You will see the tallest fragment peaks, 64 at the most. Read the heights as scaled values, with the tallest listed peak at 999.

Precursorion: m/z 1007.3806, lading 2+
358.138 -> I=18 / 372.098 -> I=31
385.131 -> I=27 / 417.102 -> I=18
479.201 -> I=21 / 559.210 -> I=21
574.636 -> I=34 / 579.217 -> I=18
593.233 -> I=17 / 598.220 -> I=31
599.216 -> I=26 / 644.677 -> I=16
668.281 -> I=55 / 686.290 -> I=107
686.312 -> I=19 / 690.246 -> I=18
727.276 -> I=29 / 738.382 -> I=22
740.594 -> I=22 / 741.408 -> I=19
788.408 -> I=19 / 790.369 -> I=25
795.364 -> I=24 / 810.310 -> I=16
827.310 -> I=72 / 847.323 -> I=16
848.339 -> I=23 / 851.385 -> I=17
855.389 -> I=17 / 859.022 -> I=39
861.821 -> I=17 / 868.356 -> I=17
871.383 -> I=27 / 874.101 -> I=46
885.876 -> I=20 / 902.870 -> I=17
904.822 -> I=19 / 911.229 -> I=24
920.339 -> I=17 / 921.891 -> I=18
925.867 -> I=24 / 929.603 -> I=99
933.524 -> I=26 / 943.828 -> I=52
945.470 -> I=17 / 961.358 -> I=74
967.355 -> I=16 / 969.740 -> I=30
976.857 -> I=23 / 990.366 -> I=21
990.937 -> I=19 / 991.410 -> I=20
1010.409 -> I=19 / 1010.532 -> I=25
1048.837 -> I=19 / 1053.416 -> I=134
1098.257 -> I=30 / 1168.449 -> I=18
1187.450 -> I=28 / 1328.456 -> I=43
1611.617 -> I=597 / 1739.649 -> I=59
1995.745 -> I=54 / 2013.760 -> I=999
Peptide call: DGTEPSVC[Carbamidomethyl]DPETGAC[Carbamidomethyl]MC[Carbamidomethyl]K - good, 90%
Chemical formula: C77H124N22O33S4; Intensity explained: 63%; Bond coverage: 6 of 17; Protein match: Laminin subunit alpha-3 (Lama3, Q61789); Species: Mus musculus
Peak labels: y(4)+ (598.22); y(7)+ (827.31); y(9)+ (1053.42); y(10)+ (1168.45); y(11)+ (1328.46); y(14)+ (1611.62); b(7)+ (686.29); b(9)+ (961.36); b(11)+ (1187.45); y(7)-NH3+ (810.31); y(15)-H2O++ (861.82); b(4)-H2O+ (385.13); b(7)-H2O+ (668.28); parent+ (2013.76)

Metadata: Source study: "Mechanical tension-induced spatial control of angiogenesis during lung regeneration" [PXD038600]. Species sampled: Mus musculus. Recorded for this sample: strain: C57BL/6; material: lung; extract: extracellular matrix. Peptides were produced with trypsin as the protease. MS/MS acquired on Q Exactive HF.